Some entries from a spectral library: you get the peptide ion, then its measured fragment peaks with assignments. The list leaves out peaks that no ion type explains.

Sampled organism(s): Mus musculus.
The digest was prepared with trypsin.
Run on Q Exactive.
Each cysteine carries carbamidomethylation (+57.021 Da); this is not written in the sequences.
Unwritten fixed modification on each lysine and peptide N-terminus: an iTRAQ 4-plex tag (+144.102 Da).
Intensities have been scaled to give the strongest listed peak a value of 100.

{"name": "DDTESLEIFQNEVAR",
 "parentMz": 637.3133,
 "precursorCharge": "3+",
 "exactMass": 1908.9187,
 "peaks": {"120.081": [58, "imm(F)"],"145.109": [71, "tag ion"],"175.119": [58, "y1+"],"232.140": [100, "a1+"],"347.167": [17, "a2+"],"588.310": [21, "y5+"],"605.253": [17, "b4+"],"674.276": [30, "b5-H2O+"],"692.287": [27, "b5+"],"716.368": [23, "y6+"],"934.412": [30, "b7+"]}}
Confidence: 99%

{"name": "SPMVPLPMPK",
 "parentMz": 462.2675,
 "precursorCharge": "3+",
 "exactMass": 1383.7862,
 "peaks": {"145.108": [22, "tag ion"],"201.106": [16, "internal-PM-CO"],"229.100": [9, "internal-PM"],"232.141": [10, "b1+"],"291.215": [82, "y1+"],"388.268": [100, "y2+"],"432.240": [8, "a3+"],"460.235": [41, "b3+"],"519.308": [6, "y3+"],"531.309": [11, "a4+"],"559.303": [57, "b4+"],"616.362": [9, "y4+"]}}
Confidence: 99%